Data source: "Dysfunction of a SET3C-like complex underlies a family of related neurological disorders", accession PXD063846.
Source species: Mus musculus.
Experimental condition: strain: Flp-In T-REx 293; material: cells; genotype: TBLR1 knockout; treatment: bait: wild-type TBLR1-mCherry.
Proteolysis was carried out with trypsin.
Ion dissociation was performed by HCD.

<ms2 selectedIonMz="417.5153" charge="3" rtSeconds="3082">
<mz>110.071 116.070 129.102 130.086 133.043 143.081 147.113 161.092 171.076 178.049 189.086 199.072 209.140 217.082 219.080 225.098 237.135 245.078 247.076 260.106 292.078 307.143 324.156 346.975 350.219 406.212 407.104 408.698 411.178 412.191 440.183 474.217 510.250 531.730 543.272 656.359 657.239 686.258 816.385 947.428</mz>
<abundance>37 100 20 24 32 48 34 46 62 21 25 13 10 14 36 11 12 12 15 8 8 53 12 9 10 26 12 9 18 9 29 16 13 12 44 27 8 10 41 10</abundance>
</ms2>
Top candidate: STDMC(cam)IHVC(cam)K
Certainty: secure
Modified residues: carbamidomethylation on C5 and carbamidomethylation on C9; Molecular formula: C49H83N15O17S3; Monoisotopic mass: 1249.5253 Da; Precursor mass error: -1.0 ppm; Explained intensity: 72%; Cleavages seen: 8 of 9; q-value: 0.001; Protein match: F-box-like/WD repeat-containing protein TBL1XR1 (Tbl1xr1, Q8BHJ5); Location: 326-335; Peptide ends: one end was not made by the enzyme; Residues the ladder does not order: S1-T2
What each peak is:
y1 147.113
y2 307.143
y3 406.212
y4 543.272
y5 656.359
y6 816.385
y6++ 408.698
y7 947.428
y7++ 474.217
y8++ 531.730
b2 189.086
y1-H2O 129.102
y1-NH3 130.086
b2-H2O 171.076
a2 161.092
internal TD-H2O 199.072
internal HV-CO 209.140
internal TD 217.082
internal DM-CO 219.080
internal HV 237.135
internal DM 247.076
internal VC(cam) 260.106
internal MC(cam) 292.078
internal IHV 350.219
internal DMC(cam) 407.104
internal C(cam)IH 411.178
internal C(cam)IHV 510.250
Imm-H 110.071
Imm-C(cam) 133.043